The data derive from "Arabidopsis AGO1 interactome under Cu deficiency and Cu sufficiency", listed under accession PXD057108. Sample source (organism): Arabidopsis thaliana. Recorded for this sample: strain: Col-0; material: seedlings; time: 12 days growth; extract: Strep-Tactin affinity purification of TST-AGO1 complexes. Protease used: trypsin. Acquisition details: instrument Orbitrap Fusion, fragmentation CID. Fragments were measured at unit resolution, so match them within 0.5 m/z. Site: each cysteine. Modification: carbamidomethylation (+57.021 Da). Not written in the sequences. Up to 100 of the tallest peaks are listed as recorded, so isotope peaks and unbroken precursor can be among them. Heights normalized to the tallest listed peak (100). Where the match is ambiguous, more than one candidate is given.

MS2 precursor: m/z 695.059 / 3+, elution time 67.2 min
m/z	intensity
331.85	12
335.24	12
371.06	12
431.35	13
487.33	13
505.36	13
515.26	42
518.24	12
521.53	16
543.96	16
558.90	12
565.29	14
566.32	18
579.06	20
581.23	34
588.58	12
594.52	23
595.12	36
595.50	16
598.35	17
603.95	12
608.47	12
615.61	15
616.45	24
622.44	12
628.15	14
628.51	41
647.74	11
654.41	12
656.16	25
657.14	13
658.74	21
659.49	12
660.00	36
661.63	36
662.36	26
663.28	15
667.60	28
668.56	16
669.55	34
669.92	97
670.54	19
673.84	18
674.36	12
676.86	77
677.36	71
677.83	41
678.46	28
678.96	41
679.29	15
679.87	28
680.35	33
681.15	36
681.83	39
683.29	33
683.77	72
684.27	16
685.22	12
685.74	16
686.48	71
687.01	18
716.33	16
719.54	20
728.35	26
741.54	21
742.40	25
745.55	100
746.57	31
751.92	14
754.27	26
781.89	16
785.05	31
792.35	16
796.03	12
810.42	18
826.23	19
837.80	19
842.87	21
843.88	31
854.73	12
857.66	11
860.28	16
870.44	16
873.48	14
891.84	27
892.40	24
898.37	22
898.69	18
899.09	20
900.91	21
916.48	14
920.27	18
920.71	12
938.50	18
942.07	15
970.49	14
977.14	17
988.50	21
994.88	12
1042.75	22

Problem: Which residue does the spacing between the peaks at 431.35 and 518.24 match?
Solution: The step is 86.89; serine (S) has residue mass 87.03 and matches it.

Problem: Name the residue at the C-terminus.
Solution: That is arginine (R).

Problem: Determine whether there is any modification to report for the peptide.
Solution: No reportable modification.

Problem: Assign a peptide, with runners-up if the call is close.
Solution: IAVFSQVPAENGELIQVLR
Probability correct: 99%

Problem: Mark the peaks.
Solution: 431.35 b4; 515.26 y4; 518.24 b5; 521.53 y9++; 579.06 b11++; 628.51 y5; 669.92 y12++; 719.54 y13++ or b14-H2O++; 741.54 y6; 745.55 b7; 746.57 b7 13C; 785.05 b15++; 898.69 b17++; 1042.75 b10

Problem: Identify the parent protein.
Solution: Prolyl 4-hydroxylase 1 (P4H1, Q9ZW86), residues 152 to 170 (not unique: other genes encoding it, 3).

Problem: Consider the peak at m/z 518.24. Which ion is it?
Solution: Ion: b5. m/z: 518.24. Corresponds to the first 5 residues (IAVFS), charge 1+.